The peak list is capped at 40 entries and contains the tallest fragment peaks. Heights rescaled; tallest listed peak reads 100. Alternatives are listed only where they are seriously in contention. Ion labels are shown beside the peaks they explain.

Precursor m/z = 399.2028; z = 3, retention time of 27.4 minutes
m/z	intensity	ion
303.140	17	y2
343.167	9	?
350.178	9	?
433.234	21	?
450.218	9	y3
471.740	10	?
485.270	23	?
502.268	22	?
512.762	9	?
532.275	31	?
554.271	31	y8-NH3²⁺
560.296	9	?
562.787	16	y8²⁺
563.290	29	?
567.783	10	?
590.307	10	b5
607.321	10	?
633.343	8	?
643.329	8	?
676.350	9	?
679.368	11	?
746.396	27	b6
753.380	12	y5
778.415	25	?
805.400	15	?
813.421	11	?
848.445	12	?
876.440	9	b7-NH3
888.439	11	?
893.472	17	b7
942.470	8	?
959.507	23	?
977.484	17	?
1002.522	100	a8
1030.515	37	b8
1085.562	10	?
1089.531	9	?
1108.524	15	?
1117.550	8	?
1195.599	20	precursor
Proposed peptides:
1. ATNRFRFHF | 0.99
PTMs: none
Chemical formula: C56H78N18O12
Theoretical neutral mass: 1194.6047 Da
Precursor mass error: -15.1 ppm
Cleavages seen: 6 of 8
Organism: Homo sapiens
Precursor neutral mass: 1194.587 Da

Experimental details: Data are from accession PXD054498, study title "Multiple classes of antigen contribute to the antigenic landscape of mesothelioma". Taxon: Homo sapiens. Sample conditions: material: pleural effusion cells; clinical group: epithelioid malignant pleural mesothelioma; extract: HLA class I peptides (W6/32 immunoprecipitation). Peptides analyzed as is, no protease digest. Data were collected on Bruker Daltonics timsTOF series.